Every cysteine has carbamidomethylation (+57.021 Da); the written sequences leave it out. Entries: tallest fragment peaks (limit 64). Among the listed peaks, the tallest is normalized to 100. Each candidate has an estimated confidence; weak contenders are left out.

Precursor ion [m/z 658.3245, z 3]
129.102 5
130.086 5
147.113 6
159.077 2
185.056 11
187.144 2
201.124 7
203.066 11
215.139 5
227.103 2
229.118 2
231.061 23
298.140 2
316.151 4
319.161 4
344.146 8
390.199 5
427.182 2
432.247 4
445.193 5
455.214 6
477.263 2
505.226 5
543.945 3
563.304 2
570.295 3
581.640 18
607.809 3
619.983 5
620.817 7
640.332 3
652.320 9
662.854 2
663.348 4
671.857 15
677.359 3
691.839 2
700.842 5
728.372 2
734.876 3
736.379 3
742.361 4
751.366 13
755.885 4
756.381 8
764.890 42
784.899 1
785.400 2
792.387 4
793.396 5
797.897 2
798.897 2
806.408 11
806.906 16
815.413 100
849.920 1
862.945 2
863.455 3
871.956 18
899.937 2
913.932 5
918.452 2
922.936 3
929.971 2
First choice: DDITGEPLIRRSDDNEK (prob. 99%)
Chemical formula: C80H133N25O33 | Theoretical neutral mass: 1971.9498 Da | Error: +1.0 ppm | Protein match: Adenylate kinase 2, mitochondrial (AK2, P54819) | Taxon: Homo sapiens | Stretches of unproven order: P7-S12, N15-E16
Interpreted peaks:
y1-H2O	129.102
y1-NH3	130.086
y1	147.113
internal-TG	159.077
internal-IT-CO	187.144
internal-DI-CO	201.124
a2	203.066
internal-IT	215.139
internal-EP	227.103
internal-DI	229.118
b2	231.061
a3	316.151
b3	344.146
y3	390.199
b4-H2O	427.182
b4	445.193
y4	505.226
y14^3	543.945
y15^3	581.640
y16^3	619.983
parent-H2O^3	652.320
y11-H2O^2	662.854
y11-NH3^2	663.348
y11^2	671.857
b12^2	677.359
b13^2	734.876
y12^2	736.379
y13-H2O^2	755.885
y13-NH3^2	756.381
y13^2	764.890
b14^2	792.387
y14-H2O^2	806.408
y14-NH3^2	806.906
y14^2	815.413
y15-H2O^2	862.945
y15^2	871.956
b16^2	913.932

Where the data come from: The sample was taken from Homo sapiens. Recorded for this sample: method: Q Exactive, LC-MS/MS. Protease: trypsin. Spectra were acquired by HCD fragmentation.